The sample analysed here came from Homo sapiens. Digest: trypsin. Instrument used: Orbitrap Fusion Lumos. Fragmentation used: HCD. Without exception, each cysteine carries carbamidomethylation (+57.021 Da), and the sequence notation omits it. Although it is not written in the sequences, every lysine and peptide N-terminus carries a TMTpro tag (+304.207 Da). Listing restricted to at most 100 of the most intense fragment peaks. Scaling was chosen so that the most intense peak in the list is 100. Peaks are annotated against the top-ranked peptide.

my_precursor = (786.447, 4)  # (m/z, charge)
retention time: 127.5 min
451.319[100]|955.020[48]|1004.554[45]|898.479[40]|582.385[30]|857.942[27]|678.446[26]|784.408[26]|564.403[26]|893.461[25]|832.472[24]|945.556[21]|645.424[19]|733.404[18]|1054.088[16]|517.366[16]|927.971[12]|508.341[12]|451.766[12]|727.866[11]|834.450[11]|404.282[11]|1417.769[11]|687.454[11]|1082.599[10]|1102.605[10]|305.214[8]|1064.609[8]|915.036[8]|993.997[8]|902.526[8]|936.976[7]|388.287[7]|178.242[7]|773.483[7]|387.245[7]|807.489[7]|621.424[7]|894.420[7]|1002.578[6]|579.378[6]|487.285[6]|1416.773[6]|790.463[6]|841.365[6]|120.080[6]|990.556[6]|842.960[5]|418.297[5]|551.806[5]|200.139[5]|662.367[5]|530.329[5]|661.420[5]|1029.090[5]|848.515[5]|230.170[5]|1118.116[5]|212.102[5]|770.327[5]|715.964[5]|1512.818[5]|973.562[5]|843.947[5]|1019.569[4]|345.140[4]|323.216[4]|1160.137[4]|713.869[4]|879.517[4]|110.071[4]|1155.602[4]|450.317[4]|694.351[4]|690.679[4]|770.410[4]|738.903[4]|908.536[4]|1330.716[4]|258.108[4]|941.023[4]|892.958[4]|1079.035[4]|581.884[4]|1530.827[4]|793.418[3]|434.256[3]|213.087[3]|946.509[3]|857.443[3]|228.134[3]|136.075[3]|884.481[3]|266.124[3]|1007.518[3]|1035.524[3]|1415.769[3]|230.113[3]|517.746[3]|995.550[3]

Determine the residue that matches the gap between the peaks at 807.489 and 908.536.
The separation is 101.047, consistent with threonine (T) at residue mass 101.048.

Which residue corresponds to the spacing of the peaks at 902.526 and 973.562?
The gap amounts to 71.036; the matching residue is alanine (A) at residue mass 71.037.

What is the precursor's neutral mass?
The m/z less the proton mass (1.00728), all multiplied by 4, is 3141.759 Da.

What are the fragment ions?
- y1, 451.319
- y2, 564.403
- y3, 678.446
- y4, 807.489
- y5, 908.536
- b1, 404.282
- b2, 517.366
- b3, 645.424
- b4, 773.483
- b5, 902.526
- b6, 973.562
- b7, 1102.605
- b9, 1330.716
- b11, 1530.827
- b12 2+, 834.450
- b13 2+, 898.479
- b14 2+, 955.020
- b15 2+, 1004.554
- b16 2+, 1054.088
- b17 2+, 1082.599
- b18 2+, 1118.116
- y3-NH3, 661.420
- y4-NH3, 790.463
- y7-NH3, 1019.569
- b11-H2O, 1512.818
- b14-NH3 2+, 946.509
- b15-H2O 2+, 995.550
- b19-NH3 2+, 1160.137
- internal NI-CO, 200.139
- internal GAT-H2O, 212.102
- internal NI, 228.134
- internal GAT, 230.113
- internal QE, 258.108
- internal HQ, 266.124
- internal TEN, 345.140
- imm H, 110.071
- cleaved tag, 305.214

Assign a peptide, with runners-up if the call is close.
VLQQEAEIDSIHQLVVGATENIK (0.99)

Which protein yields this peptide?
Syntaxin-18 (STX18, Q9P2W9), residues 274 to 296.

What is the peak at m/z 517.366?
The identity of the m/z 517.366 peak is b2: the first 2 residues (VL), charge 1+.

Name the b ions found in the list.
b1, b2, b3, b4, b5, b6, b7, b9, b11, b12, b13, b14, b15, b16, b17 and b18.

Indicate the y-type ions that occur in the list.
y1, y2, y3, y4 and y5.